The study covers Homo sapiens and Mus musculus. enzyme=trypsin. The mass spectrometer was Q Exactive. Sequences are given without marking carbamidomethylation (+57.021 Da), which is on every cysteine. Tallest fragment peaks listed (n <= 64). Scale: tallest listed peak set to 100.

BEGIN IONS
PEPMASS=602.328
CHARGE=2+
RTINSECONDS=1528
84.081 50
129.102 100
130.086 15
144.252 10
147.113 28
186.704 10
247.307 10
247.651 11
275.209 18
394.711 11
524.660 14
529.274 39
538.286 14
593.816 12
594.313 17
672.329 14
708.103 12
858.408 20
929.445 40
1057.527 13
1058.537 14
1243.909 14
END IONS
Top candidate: KEREEWAKK
Confidence in the match: almost certain
Alternative assignments: -
Monoisotopic mass: 1202.6408 Da; Bonds covered: 4 of 8; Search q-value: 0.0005; Order not fixed by the main ion series: K1-E5
Peak annotations: y(1) (147.113); y(2) (275.209); b(5) (672.329); b(6) (858.408); b(7) (929.445); b(8)++ (529.274); y(1)-H2O (129.102); y(1)-NH3 (130.086); prec-NH3++ (593.816); immonium K-NH3 (84.081)